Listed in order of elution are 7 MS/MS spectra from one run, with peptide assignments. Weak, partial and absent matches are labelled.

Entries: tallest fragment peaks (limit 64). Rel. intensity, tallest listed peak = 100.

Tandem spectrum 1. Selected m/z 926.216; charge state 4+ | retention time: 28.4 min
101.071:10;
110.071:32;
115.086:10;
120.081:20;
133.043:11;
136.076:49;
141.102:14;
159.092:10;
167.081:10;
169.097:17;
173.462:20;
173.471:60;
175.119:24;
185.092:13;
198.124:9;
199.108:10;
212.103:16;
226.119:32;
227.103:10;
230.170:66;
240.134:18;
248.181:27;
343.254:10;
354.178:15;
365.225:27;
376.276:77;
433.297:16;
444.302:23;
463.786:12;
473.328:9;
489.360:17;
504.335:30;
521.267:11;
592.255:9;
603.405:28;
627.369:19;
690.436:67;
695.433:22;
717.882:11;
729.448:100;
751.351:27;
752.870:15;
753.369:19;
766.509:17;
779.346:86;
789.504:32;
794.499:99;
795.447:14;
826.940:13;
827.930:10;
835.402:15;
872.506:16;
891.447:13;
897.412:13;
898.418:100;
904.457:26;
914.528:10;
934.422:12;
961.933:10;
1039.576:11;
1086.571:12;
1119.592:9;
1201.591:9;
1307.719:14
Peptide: [TMT6plex]-LTPPGVPNSTNPAAIYGTTSSSGTN[Deamidated]GN[Deamidated]GQPQQK[TMT6plex]
Assignment confidence: more likely than not
Precursor neutral mass: 3700.835 Da
Marked peaks:
101.071:10 <immonium Q>;
110.071:32 <?>;
115.086:10 <?>;
120.081:20 <?>;
133.043:11 <?>;
136.076:49 <immonium Y>;
141.102:14 <?>;
159.092:10 <?>;
167.081:10 <?>;
169.097:17 <?>;
173.462:20 <?>;
173.471:60 <?>;
175.119:24 <?>;
185.092:13 <?>;
198.124:9 <?>;
199.108:10 <?>;
212.103:16 <?>;
226.119:32 <?>;
227.103:10 <?>;
230.170:66 <cleaved tag>;
240.134:18 <int. PAA>;
248.181:27 <?>;
343.254:10 <b1>;
354.178:15 <int. QPQ>;
365.225:27 <y4²⁺>;
376.276:77 <y1>;
433.297:16 <?>;
444.302:23 <b2>;
463.786:12 <?>;
473.328:9 <?>;
489.360:17 <?>;
504.335:30 <y2>;
521.267:11 <?>;
592.255:9 <?>;
603.405:28 <?>;
627.369:19 <?>;
690.436:67 <?>;
695.433:22 <b5>;
717.882:11 <?>;
729.448:100 <y4>;
751.351:27 <?>;
752.870:15 <?>;
753.369:19 <?>;
766.509:17 <?>;
779.346:86 <?>;
789.504:32 <?>;
794.499:99 <b6>;
795.447:14 <?>;
826.940:13 <?>;
827.930:10 <?>;
835.402:15 <?>;
872.506:16 <?>;
891.447:13 <?>;
897.412:13 <?>;
898.418:100 <?>;
904.457:26 <?>;
914.528:10 <y6>;
934.422:12 <?>;
961.933:10 <?>;
1039.576:11 <?>;
1086.571:12 <y8>;
1119.592:9 <?>;
1201.591:9 <y9>;
1307.719:14 <b11>

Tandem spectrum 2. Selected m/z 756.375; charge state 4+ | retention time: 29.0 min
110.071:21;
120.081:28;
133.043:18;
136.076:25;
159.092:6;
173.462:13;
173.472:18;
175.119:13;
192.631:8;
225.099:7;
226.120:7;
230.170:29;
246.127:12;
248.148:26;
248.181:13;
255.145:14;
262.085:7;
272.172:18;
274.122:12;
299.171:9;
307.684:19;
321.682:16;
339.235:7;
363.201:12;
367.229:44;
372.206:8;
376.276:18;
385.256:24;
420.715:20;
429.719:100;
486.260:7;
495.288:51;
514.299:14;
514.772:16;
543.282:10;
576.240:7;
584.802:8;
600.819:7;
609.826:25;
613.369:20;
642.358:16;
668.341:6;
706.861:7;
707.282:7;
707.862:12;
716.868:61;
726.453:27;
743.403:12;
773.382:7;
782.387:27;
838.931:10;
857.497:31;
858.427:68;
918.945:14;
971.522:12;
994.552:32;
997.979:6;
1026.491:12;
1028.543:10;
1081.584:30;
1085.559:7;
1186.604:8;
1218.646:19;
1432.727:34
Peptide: [TMT6plex]-HQFTDLGGTC[Carbamidomethyl]LMPN[Deamidated]HSHMLVELPR picked at isotope +2
Assignment confidence: more likely than not
Runners-up: [TMT6plex]-HQFTDLGGTC[Carbamidomethyl]LMPNHSHMLVELPR picked at isotope +3 [less likely]
Precursor neutral mass: 3021.471 Da (M+2 peak)
Marked peaks (best match):
110.071:21 <immonium H>;
120.081:28 <immonium F>;
133.043:18 <immonium C(cam)>;
136.076:25 <?>;
159.092:6 <?>;
173.462:13 <?>;
173.472:18 <?>;
175.119:13 <y1>;
192.631:8 <?>;
225.099:7 <int. HS>;
226.120:7 <?>;
230.170:29 <cleaved tag>;
246.127:12 <int. C[Carbamidomethyl]L-CO>;
248.148:26 <b2²⁺>;
248.181:13 <?>;
255.145:14 <y2-NH3>;
262.085:7 <int. TC[Carbamidomethyl]>;
272.172:18 <y2>;
274.122:12 <int. C[Carbamidomethyl]L>;
299.171:9 <?>;
307.684:19 <?>;
321.682:16 <b3²⁺>;
339.235:7 <a1>;
363.201:12 <b4-H2O²⁺>;
367.229:44 <b1>;
372.206:8 <b4²⁺>;
376.276:18 <?>;
385.256:24 <y3>;
420.715:20 <b5-H2O²⁺>;
429.719:100 <b5²⁺>;
486.260:7 <b6²⁺>;
495.288:51 <b2>;
514.299:14 <y4>;
514.772:16 <b7²⁺>;
543.282:10 <b8²⁺>;
576.240:7 <?>;
584.802:8 <b9-H2O²⁺>;
600.819:7 <y10-H2O²⁺>;
609.826:25 <y10²⁺>;
613.369:20 <y5>;
642.358:16 <b3>;
668.341:6 <?>;
706.861:7 <y12-H2O²⁺>;
707.282:7 <?>;
707.862:12 <?>;
716.868:61 <?>;
726.453:27 <y6>;
743.403:12 <b4>;
773.382:7 <?>;
782.387:27 <?>;
838.931:10 <?>;
857.497:31 <y7>;
858.427:68 <b5>;
918.945:14 <?>;
971.522:12 <b6>;
994.552:32 <y8>;
997.979:6 <?>;
1026.491:12 <?>;
1028.543:10 <b7>;
1081.584:30 <y9>;
1085.559:7 <b8>;
1186.604:8 <b9>;
1218.646:19 <y10>;
1432.727:34 <?>

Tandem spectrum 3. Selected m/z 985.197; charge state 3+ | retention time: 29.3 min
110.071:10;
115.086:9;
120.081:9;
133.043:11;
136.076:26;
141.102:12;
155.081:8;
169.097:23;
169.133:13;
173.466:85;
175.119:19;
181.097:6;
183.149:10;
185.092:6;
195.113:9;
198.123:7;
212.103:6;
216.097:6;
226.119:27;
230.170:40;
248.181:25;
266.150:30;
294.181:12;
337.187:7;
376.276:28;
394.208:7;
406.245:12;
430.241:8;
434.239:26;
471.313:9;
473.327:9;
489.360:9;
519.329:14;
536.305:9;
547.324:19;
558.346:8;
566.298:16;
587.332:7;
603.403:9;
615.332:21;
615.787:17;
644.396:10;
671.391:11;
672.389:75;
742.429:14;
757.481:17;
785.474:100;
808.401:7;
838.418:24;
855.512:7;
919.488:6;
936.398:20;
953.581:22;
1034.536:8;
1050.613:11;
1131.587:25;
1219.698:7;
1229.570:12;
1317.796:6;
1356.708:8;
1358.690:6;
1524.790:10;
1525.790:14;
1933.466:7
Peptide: [TMT6plex]-VAASNIPPAPAIPAPQPPVPGS[Phospho]PSQQR
Assignment confidence: highly likely
Modifications: a TMT 6/10/11-plex tag on the N-terminus and phosphorylation on S22 | Molecular formula: C126[13C]4H211N35[15N]O40P | Precursor neutral mass: 2952.569 Da
Marked peaks:
110.071:10 <?>;
115.086:9 <?>;
120.081:9 <?>;
133.043:11 <?>;
136.076:26 <?>;
141.102:12 <?>;
155.081:8 <?>;
169.097:23 <?>;
169.133:13 <?>;
173.466:85 <?>;
175.119:19 <y1>;
181.097:6 <?>;
183.149:10 <?>;
185.092:6 <?>;
195.113:9 <?>;
198.123:7 <?>;
212.103:6 <?>;
216.097:6 <?>;
226.119:27 <?>;
230.170:40 <cleaved tag>;
248.181:25 <?>;
266.150:30 <int. PPA>;
294.181:12 <int. PPV>;
337.187:7 <int. PAPA>;
376.276:28 <?>;
394.208:7 <int. PAPQ>;
406.245:12 <?>;
430.241:8 <?>;
434.239:26 <int. PPAPA>;
471.313:9 <b3>;
473.327:9 <?>;
489.360:9 <?>;
519.329:14 <?>;
536.305:9 <?>;
547.324:19 <int. PPAPAI>;
558.346:8 <b4>;
566.298:16 <y11-H3PO4²⁺>;
587.332:7 <?>;
603.403:9 <?>;
615.332:21 <?>;
615.787:17 <?>;
644.396:10 <a5>;
671.391:11 <?>;
672.389:75 <b5>;
742.429:14 <?>;
757.481:17 <a6>;
785.474:100 <b6>;
808.401:7 <?>;
838.418:24 <y8-H3PO4>;
855.512:7 <?>;
919.488:6 <?>;
936.398:20 <y8>;
953.581:22 <?>;
1034.536:8 <y10-H3PO4>;
1050.613:11 <b9>;
1131.587:25 <y11-H3PO4>;
1219.698:7 <?>;
1229.570:12 <y11>;
1317.796:6 <?>;
1356.708:8 <y13-H3PO4>;
1358.690:6 <?>;
1524.790:10 <y15-H3PO4>;
1525.790:14 <y15-H3PO4 iso1>;
1933.466:7 <?>

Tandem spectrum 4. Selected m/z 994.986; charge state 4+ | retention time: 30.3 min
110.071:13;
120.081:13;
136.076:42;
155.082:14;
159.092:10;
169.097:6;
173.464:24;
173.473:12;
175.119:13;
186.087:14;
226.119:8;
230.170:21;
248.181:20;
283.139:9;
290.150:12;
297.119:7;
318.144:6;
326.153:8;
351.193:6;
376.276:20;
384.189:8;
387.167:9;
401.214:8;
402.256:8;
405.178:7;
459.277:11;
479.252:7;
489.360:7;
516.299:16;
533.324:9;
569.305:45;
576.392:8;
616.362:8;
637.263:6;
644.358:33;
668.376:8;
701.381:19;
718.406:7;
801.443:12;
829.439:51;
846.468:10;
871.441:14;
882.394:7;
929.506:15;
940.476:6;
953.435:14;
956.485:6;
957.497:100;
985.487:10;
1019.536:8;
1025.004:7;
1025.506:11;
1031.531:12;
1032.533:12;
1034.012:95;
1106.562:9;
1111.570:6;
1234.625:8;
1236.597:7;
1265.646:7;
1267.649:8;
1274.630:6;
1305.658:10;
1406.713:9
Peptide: [TMT6plex]-TAGGQGQQPGYSSYLNAPPMPTHTAQSGFFVPAPER picked at isotope +1
Assignment confidence: more likely than not
Runners-up: [TMT6plex]-TAGGQGQQPGYSSYLN[Deamidated]APPMPTHTAQSGFFVPAPER [less likely]
Precursor neutral mass: 3975.915 Da (M+1 peak)
Marked peaks (best match):
110.071:13 <immonium H>;
120.081:13 <immonium F>;
136.076:42 <immonium Y>;
155.082:14 <int. PG>;
159.092:10 <?>;
169.097:6 <int. AP>;
173.464:24 <?>;
173.473:12 <?>;
175.119:13 <y1>;
186.087:14 <int. GQ>;
226.119:8 <int. QP>;
230.170:21 <cleaved tag>;
248.181:20 <?>;
283.139:9 <int. QPG>;
290.150:12 <?>;
297.119:7 <?>;
318.144:6 <int. PGY>;
326.153:8 <int. PPM>;
351.193:6 <?>;
376.276:20 <?>;
384.189:8 <y3-NH3>;
387.167:9 <?>;
401.214:8 <y3>;
402.256:8 <b2>;
405.178:7 <int. PGYS>;
459.277:11 <b3>;
479.252:7 <?>;
489.360:7 <?>;
516.299:16 <b4>;
533.324:9 <?>;
569.305:45 <y5>;
576.392:8 <?>;
616.362:8 <a5>;
637.263:6 <?>;
644.358:33 <b5>;
668.376:8 <y6>;
701.381:19 <b6>;
718.406:7 <?>;
801.443:12 <a7>;
829.439:51 <b7>;
846.468:10 <?>;
871.441:14 <y16²⁺>;
882.394:7 <?>;
929.506:15 <a8>;
940.476:6 <b8-NH3>;
953.435:14 <?>;
956.485:6 <?>;
957.497:100 <b8>;
985.487:10 <y18²⁺>;
1019.536:8 <y9>;
1025.004:7 <y19-H2O²⁺>;
1025.506:11 <y19-NH3²⁺>;
1031.531:12 <?>;
1032.533:12 <?>;
1034.012:95 <y19²⁺>;
1106.562:9 <y10>;
1111.570:6 <b10>;
1234.625:8 <y11>;
1236.597:7 <?>;
1265.646:7 <?>;
1267.649:8 <?>;
1274.630:6 <b11>;
1305.658:10 <y12>;
1406.713:9 <y13>

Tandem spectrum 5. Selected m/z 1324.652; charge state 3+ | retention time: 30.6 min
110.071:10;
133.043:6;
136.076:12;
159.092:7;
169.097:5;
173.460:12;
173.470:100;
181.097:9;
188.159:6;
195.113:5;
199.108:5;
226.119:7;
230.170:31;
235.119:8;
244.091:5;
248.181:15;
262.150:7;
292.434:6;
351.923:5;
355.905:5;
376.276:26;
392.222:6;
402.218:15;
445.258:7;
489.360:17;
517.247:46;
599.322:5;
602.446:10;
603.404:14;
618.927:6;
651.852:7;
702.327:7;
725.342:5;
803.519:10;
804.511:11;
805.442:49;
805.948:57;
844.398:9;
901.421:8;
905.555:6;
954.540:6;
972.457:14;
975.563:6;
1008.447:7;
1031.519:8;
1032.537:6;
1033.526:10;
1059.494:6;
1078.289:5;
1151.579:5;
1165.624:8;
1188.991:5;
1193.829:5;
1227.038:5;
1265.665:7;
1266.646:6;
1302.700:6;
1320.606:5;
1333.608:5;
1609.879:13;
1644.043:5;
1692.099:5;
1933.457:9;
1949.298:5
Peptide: [TMT6plex]-GDN[Deamidated]GQAAGASGDSGSGSAANTTPTVPPLHEMTSDILK[TMT6plex] picked at isotope +1
Assignment confidence: highly likely
Runners-up: [TMT6plex]-GDN[Deamidated]GQAAGASGDSGSGSAAN[Deamidated]TTPTVPPLHEMTSDILK[TMT6plex] [less likely]
Modifications: a TMT 6/10/11-plex tag on the N-terminus, deamidation on N3 and a TMT 6/10/11-plex tag on K37 | Molecular formula: C159[13C]8H270N44[15N]2O63S | Precursor neutral mass: 3970.934 Da (M+1 peak)
Marked peaks (best match):
110.071:10 <immonium H>;
133.043:6 <?>;
136.076:12 <?>;
159.092:7 <?>;
169.097:5 <?>;
173.460:12 <?>;
173.470:100 <?>;
181.097:9 <?>;
188.159:6 <?>;
195.113:5 <?>;
199.108:5 <?>;
226.119:7 <?>;
230.170:31 <cleaved tag>;
235.119:8 <?>;
244.091:5 <?>;
248.181:15 <?>;
262.150:7 <?>;
292.434:6 <?>;
351.923:5 <?>;
355.905:5 <?>;
376.276:26 <y1>;
392.222:6 <?>;
402.218:15 <b2>;
445.258:7 <int. PPLH>;
489.360:17 <y2>;
517.247:46 <b3>;
599.322:5 <?>;
602.446:10 <y3>;
603.404:14 <?>;
618.927:6 <?>;
651.852:7 <y9²⁺>;
702.327:7 <b5>;
725.342:5 <?>;
803.519:10 <?>;
804.511:11 <y5>;
805.442:49 <y12²⁺>;
805.948:57 <y12²⁺ iso1>;
844.398:9 <b7>;
901.421:8 <b8>;
905.555:6 <y6>;
954.540:6 <?>;
972.457:14 <b9>;
975.563:6 <?>;
1008.447:7 <?>;
1031.519:8 <?>;
1032.537:6 <?>;
1033.526:10 <?>;
1059.494:6 <b10>;
1078.289:5 <?>;
1151.579:5 <?>;
1165.624:8 <y8>;
1188.991:5 <?>;
1193.829:5 <?>;
1227.038:5 <?>;
1265.665:7 <?>;
1266.646:6 <?>;
1302.700:6 <y9>;
1320.606:5 <?>;
1333.608:5 <?>;
1609.879:13 <y12>;
1644.043:5 <?>;
1692.099:5 <?>;
1933.457:9 <?>;
1949.298:5 <?>

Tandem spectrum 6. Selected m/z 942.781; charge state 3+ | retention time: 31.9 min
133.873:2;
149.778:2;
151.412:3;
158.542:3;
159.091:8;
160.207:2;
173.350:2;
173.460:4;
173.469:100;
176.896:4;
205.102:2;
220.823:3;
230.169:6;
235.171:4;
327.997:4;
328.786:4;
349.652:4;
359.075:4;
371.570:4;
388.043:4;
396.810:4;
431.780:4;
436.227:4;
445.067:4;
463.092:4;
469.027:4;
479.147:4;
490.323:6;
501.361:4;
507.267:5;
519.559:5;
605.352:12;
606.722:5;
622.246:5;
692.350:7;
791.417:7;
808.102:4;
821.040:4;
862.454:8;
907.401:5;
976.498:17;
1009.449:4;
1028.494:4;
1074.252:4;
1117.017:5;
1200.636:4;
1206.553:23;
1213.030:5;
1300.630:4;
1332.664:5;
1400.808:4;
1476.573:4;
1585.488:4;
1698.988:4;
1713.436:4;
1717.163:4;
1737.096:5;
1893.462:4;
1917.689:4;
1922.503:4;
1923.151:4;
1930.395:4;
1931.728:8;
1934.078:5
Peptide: [TMT6plex]-FIN[Deamidated]GEANIENWTPSTNDANAGFGR picked at isotope +1
Assignment confidence: highly likely
Modifications: a TMT 6/10/11-plex tag on the N-terminus and deamidation on N3 | Molecular formula: C120[13C]4H182N33[15N]O42 | Precursor neutral mass: 2825.321 Da (M+1 peak)
Marked peaks:
133.873:2 <?>;
149.778:2 <?>;
151.412:3 <?>;
158.542:3 <?>;
159.091:8 <immonium W>;
160.207:2 <?>;
173.350:2 <?>;
173.460:4 <?>;
173.469:100 <?>;
176.896:4 <?>;
205.102:2 <?>;
220.823:3 <?>;
230.169:6 <cleaved tag>;
235.171:4 <?>;
327.997:4 <?>;
328.786:4 <?>;
349.652:4 <?>;
359.075:4 <?>;
371.570:4 <?>;
388.043:4 <?>;
396.810:4 <?>;
431.780:4 <?>;
436.227:4 <y4>;
445.067:4 <?>;
463.092:4 <?>;
469.027:4 <?>;
479.147:4 <?>;
490.323:6 <b2>;
501.361:4 <?>;
507.267:5 <y5>;
519.559:5 <?>;
605.352:12 <b3>;
606.722:5 <?>;
622.246:5 <?>;
692.350:7 <y7>;
791.417:7 <b5>;
808.102:4 <?>;
821.040:4 <?>;
862.454:8 <b6>;
907.401:5 <?>;
976.498:17 <b7>;
1009.449:4 <y19-NH3²⁺>;
1028.494:4 <?>;
1074.252:4 <?>;
1117.017:5 <?>;
1200.636:4 <?>;
1206.553:23 <y12>;
1213.030:5 <?>;
1300.630:4 <?>;
1332.664:5 <b10>;
1400.808:4 <?>;
1476.573:4 <?>;
1585.488:4 <?>;
1698.988:4 <?>;
1713.436:4 <?>;
1717.163:4 <?>;
1737.096:5 <?>;
1893.462:4 <?>;
1917.689:4 <?>;
1922.503:4 <?>;
1923.151:4 <?>;
1930.395:4 <?>;
1931.728:8 <?>;
1934.078:5 <?>

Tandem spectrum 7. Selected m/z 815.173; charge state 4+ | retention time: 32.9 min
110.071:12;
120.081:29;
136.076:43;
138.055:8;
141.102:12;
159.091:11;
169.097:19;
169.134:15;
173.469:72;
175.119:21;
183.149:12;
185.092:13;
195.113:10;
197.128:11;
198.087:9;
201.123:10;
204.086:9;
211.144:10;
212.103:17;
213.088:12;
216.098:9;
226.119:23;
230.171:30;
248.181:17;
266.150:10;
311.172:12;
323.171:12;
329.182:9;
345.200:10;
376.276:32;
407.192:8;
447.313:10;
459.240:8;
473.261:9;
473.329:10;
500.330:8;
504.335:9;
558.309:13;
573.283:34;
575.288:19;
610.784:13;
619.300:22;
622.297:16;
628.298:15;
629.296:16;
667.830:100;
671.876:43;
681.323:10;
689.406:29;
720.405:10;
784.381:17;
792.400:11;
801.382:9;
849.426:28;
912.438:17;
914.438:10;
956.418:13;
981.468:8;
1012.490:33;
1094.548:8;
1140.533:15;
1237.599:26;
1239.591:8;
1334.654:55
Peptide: [TMT6plex]-N[Deamidated]NNPNQNQTLQSILIPPQYGGLSMTQR picked at isotope +1
Assignment confidence: highly likely
Modifications: a TMT 6/10/11-plex tag on the N-terminus and deamidation on N1 | Molecular formula: C136[13C]4H227N40[15N]O46S | Precursor neutral mass: 3256.663 Da (M+1 peak)
Marked peaks:
110.071:12 <?>;
120.081:29 <?>;
136.076:43 <immonium Y>;
138.055:8 <?>;
141.102:12 <?>;
159.091:11 <?>;
169.097:19 <?>;
169.134:15 <?>;
173.469:72 <?>;
175.119:21 <y1>;
183.149:12 <?>;
185.092:13 <?>;
195.113:10 <?>;
197.128:11 <?>;
198.087:9 <?>;
201.123:10 <?>;
204.086:9 <?>;
211.144:10 <?>;
212.103:17 <?>;
213.088:12 <?>;
216.098:9 <?>;
226.119:23 <?>;
230.171:30 <cleaved tag>;
248.181:17 <?>;
266.150:10 <?>;
311.172:12 <int. LQS-H2O>;
323.171:12 <int. PPQ>;
329.182:9 <int. LQS>;
345.200:10 <b1>;
376.276:32 <?>;
407.192:8 <?>;
447.313:10 <?>;
459.240:8 <b2>;
473.261:9 <?>;
473.329:10 <?>;
500.330:8 <?>;
504.335:9 <?>;
558.309:13 <?>;
573.283:34 <b3>;
575.288:19 <?>;
610.784:13 <y11-NH3²⁺>;
619.300:22 <y11²⁺>;
622.297:16 <y5>;
628.298:15 <?>;
629.296:16 <?>;
667.830:100 <y12²⁺>;
671.876:43 <?>;
681.323:10 <?>;
689.406:29 <?>;
720.405:10 <?>;
784.381:17 <b5>;
792.400:11 <y7>;
801.382:9 <?>;
849.426:28 <y8>;
912.438:17 <b6>;
914.438:10 <?>;
956.418:13 <?>;
981.468:8 <?>;
1012.490:33 <y9>;
1094.548:8 <?>;
1140.533:15 <?>;
1237.599:26 <y11>;
1239.591:8 <?>;
1334.654:55 <y12>

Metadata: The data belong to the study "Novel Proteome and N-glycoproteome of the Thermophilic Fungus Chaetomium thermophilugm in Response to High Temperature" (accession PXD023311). The biological material was derived from Thermochaetoides thermophila. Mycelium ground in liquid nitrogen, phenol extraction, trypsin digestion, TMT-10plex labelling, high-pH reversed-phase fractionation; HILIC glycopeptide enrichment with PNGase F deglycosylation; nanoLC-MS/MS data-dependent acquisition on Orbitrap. Sample details: strain: CGMCC 3.17990; material: mycelium; medium: CCM medium; time: 3 days growth; temperature: 30, 50 and 55 °C mixed in one TMT set; fraction: 4. Digestion protease: trypsin. Run on Q Exactive Plus, fragmented with HCD.